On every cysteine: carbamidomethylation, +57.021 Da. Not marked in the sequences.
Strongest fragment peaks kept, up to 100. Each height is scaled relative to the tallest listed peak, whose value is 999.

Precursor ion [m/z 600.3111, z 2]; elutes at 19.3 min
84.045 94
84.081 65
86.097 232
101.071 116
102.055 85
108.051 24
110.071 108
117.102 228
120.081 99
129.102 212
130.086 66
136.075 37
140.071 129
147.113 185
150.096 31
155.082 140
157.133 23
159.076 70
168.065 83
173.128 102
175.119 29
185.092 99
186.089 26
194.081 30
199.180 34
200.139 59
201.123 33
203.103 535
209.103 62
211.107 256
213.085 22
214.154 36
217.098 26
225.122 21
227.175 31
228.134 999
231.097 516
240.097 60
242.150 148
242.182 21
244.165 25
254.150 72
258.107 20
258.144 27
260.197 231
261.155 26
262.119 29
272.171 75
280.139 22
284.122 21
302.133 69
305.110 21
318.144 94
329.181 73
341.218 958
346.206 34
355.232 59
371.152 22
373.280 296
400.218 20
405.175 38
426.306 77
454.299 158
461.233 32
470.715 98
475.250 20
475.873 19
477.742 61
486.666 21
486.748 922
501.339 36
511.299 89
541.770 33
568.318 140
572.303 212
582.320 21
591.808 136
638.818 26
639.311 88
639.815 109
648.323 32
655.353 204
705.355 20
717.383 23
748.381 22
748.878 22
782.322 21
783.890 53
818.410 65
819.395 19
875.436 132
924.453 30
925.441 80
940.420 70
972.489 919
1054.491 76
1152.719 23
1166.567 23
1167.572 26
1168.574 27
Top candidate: VQPGYSGPAAPR (confidence 99%)
Modifications: none | Calculated monoisotopic mass: 1198.6095 Da | Error: -1.5 ppm | Bonds covered: 8 of 11 | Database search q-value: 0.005 | Organism: Psylliodes chrysocephalus | Order not shown by the fragments: V1-Q2, P8-A10
Labelled peaks: y1 175.119 | y2 272.171 | y5 511.299 | y6 568.318 | y7 655.353 | y8 818.410 | y9 875.436 | y10 972.489 | y10(2+) 486.748 | b2 228.134 | y10-H2O(2+) 477.742 | y11-H2O(2+) 541.770 | b2-NH3 211.107 | a2 200.139 | internal-PGY 318.144 | internal-PGYS 405.175 | imm(Q-NH3) 84.045 | imm(Q) 101.071 | imm(Y) 136.075

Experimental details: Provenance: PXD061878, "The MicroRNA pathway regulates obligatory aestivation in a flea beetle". The material is from Psylliodes chrysocephalus. Whole bodies of four females pooled, urea/thiourea extraction, chloroform/methanol precipitation, trypsin digestion in RapiGest, C18 StageTip cleanup; nano-LC reversed phase on Q Exactive HF, data-dependent top-10 HCD, label-free quantification in MaxQuant. Recorded for this sample: material: whole body, adult females (pool of 4). Digested with trypsin. For these spectra the fragmentation method was HCD.